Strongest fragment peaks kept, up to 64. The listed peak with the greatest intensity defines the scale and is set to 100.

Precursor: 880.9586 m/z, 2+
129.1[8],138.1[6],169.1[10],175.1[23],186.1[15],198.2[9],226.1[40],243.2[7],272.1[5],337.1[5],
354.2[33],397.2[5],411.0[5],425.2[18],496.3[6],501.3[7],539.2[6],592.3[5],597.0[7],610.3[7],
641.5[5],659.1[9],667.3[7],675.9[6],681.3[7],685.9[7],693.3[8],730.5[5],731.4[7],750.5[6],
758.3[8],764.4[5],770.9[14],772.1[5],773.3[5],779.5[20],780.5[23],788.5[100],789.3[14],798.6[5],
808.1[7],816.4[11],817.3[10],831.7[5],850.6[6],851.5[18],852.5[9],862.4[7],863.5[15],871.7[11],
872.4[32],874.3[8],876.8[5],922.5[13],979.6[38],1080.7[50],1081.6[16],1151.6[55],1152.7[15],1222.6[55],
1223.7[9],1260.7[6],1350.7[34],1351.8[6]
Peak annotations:
- y1 +R, 175.1
- y6, 693.3
- y7 +S, 780.5
- y8 +A, 851.5
- y9 +A, 922.5
- y10 +G, 979.6
- y11 +T, 1080.7
- y12 +A, 1151.6
- y13 +A, 1222.6
- y14 +Q, 1350.7
- y14++, 675.9
- y16++ +PQ, 788.5
- b2 +GQ, 186.1
- b5 +PQQ, 539.2
- b6 +A, 610.3
- b7 +A, 681.3
- y16-H2O++, 779.5
- b2-NH3, 169.1
- b6-H2O, 592.3
- b8-H2O, 764.4
- precursor-H2O++, 872.4
- y11 isotope, 1081.6
- y12 isotope, 1152.7
- y13 isotope, 1223.7
- y14 isotope, 1351.8
Putative IDs:
1. GQPQQAATGAASGGYIKR (very high)
Theoretical neutral mass: 1759.8965 Da
Precursor mass error: +3.5 ppm
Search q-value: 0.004
Source protein: Synaptosomal-associated protein (SNAP23, A0A287AHK8)
Taxon: Sus scrofa
Order not shown by the fragments: G1-Q2, P3-Q4, G13-K17

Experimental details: Sample source (organism): Sus scrofa domesticus. The study asks which proteins in seminal plasma extracellular vesicles relate to sperm motility in boars. Eight Duroc boars were split into high and low sperm motility groups (four each), and vesicle proteomes were compared by label-free LC-MS/MS alongside whole-transcriptome sequencing. Digestion: trypsin. Fragmentation method: HCD. Low-resolution MS/MS; allow 0.5 m/z on fragment masses.